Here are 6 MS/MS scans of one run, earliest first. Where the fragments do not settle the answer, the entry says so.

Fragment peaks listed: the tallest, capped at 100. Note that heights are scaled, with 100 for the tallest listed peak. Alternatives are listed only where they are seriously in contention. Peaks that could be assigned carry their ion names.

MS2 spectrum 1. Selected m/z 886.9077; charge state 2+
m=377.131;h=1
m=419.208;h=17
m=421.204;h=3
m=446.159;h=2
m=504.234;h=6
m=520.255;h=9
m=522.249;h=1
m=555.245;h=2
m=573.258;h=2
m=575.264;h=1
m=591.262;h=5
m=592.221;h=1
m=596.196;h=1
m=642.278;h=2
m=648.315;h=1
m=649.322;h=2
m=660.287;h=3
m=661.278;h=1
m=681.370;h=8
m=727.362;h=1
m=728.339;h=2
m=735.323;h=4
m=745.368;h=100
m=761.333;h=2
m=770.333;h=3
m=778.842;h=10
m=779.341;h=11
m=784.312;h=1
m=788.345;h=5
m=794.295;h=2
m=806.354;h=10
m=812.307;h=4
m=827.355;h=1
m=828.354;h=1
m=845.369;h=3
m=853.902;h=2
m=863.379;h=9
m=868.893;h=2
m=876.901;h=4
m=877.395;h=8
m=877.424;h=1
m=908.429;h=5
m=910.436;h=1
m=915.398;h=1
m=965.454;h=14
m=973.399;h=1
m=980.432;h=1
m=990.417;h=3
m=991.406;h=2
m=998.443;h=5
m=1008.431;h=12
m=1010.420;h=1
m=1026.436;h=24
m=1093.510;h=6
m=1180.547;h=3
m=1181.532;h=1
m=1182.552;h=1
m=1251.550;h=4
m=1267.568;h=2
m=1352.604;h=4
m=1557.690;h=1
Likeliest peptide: no confident match
Seems to contain ions of: TLSSDSSQGYPQTPM(ox)R (2+), giving 419.208: y3, 504.234: b5, 520.255: y4, 591.262: b6, 648.315: y5, 745.368: y6, 806.354: b8, 863.379: b9, 908.429: y7, 965.454: y8, 1026.436: b10, 1093.510: y9, 1180.547: y10, 1251.550: b12, 1267.568: y11, 1352.604: b13

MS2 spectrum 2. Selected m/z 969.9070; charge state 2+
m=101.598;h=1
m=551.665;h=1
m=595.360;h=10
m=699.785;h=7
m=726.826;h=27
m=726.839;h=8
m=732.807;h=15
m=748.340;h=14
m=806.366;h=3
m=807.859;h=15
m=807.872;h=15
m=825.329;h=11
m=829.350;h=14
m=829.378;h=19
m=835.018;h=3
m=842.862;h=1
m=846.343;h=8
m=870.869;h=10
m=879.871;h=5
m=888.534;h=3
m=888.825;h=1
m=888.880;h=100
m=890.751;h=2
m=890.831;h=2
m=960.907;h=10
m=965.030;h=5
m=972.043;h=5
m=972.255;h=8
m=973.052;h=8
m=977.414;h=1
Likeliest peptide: no peptide assigned

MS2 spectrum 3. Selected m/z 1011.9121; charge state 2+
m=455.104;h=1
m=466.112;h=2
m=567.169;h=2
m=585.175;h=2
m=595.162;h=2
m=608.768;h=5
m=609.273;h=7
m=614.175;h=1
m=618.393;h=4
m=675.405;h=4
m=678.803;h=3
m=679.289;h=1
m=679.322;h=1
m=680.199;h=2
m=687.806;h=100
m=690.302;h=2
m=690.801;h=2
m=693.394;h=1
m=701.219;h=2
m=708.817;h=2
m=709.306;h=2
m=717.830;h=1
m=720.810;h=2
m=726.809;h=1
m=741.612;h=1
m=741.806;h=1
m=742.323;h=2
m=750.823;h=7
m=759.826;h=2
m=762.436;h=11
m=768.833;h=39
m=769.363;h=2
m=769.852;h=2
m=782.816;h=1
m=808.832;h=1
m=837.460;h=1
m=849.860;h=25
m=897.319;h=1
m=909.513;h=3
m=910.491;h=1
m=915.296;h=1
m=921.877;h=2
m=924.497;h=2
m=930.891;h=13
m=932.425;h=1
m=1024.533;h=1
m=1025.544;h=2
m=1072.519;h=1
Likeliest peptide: no peptide assigned

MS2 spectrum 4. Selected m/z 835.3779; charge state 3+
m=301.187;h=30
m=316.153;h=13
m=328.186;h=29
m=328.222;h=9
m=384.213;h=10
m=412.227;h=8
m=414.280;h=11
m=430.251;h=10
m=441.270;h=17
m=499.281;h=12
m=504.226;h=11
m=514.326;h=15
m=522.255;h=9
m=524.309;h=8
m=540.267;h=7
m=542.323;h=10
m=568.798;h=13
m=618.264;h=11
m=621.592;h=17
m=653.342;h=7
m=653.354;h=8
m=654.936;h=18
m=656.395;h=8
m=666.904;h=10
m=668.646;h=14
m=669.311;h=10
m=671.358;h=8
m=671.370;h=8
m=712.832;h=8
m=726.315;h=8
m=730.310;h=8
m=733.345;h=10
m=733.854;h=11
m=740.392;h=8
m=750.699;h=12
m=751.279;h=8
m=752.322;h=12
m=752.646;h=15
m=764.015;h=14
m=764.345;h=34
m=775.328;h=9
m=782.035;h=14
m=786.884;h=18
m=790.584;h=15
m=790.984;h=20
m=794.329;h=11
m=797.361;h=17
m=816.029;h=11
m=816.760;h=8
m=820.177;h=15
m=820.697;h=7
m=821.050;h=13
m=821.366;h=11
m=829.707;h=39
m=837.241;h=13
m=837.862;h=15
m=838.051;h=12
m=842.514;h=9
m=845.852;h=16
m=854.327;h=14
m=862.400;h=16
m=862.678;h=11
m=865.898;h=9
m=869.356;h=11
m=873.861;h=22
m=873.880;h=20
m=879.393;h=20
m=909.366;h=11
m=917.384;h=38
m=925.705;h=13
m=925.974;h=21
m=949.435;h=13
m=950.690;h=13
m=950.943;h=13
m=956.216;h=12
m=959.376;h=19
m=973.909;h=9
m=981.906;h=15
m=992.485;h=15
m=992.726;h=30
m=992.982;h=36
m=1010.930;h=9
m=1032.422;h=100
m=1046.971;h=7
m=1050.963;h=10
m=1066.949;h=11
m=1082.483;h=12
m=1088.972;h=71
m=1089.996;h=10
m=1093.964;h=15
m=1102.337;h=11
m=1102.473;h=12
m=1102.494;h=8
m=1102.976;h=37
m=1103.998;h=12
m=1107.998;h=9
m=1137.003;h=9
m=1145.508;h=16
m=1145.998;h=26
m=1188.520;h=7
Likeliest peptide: unassigned

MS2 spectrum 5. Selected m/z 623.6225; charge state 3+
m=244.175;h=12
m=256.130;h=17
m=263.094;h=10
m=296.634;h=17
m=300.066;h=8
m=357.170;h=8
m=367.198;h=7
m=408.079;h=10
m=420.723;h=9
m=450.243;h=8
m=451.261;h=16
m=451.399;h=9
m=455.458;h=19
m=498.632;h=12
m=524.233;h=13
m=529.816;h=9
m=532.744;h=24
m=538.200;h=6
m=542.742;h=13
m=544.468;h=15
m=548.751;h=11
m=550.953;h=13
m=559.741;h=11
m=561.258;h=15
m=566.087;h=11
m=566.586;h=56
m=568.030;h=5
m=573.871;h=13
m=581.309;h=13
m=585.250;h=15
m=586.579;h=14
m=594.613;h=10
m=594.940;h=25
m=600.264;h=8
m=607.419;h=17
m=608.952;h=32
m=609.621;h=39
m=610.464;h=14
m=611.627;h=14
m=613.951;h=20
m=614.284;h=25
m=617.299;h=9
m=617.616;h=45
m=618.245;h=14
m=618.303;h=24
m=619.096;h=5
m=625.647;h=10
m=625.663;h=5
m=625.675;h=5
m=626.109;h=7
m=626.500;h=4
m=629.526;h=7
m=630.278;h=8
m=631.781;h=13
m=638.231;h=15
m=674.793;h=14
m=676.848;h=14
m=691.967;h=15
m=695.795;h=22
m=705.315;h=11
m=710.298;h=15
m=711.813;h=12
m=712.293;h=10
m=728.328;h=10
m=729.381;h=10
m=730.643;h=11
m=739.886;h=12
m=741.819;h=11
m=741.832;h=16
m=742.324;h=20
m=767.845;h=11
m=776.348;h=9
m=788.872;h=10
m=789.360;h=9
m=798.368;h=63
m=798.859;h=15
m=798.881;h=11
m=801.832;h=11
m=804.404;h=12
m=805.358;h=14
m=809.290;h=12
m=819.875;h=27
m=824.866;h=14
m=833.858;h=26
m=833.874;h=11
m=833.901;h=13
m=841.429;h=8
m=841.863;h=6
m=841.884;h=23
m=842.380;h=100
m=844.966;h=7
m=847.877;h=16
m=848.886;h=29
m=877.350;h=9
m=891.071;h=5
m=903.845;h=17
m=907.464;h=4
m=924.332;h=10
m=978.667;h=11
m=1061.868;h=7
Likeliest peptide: unknown

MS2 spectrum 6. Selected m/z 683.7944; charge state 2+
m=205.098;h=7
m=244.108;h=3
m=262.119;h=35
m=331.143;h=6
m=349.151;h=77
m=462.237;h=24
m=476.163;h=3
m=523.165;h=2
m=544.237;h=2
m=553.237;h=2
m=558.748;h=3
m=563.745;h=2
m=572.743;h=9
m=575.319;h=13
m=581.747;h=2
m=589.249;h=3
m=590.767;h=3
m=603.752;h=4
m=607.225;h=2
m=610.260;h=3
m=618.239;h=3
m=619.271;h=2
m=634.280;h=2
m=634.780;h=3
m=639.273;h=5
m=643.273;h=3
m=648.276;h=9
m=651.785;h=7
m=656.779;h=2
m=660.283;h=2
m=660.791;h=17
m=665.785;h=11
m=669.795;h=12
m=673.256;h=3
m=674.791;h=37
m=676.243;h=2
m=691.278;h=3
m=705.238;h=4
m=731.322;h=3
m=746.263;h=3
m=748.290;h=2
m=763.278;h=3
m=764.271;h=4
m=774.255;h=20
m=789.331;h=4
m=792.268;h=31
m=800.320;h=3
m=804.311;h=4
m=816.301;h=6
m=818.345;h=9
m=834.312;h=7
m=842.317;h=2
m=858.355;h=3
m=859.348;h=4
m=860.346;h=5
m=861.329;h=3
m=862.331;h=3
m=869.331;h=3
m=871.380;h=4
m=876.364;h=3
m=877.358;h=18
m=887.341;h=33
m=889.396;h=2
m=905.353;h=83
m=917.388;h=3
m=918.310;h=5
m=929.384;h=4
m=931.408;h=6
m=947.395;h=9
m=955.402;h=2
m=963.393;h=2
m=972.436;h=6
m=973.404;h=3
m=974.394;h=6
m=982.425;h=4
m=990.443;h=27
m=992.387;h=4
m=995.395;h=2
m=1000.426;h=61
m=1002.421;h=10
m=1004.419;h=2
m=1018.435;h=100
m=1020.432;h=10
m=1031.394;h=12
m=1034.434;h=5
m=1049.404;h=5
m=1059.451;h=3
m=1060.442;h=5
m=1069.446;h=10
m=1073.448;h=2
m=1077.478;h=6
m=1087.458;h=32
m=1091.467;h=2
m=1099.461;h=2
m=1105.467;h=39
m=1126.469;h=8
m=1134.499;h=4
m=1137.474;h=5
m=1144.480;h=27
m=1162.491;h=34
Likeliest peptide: none found

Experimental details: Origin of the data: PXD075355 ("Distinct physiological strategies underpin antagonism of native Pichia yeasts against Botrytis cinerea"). Species in the dataset: Pichia kudriavzevii and Pichia kluyveri. Conditions of this sample: material: cells from culture; treatment: mono-culture. Enzyme used for proteolysis: trypsin. MS used: timsTOF Pro.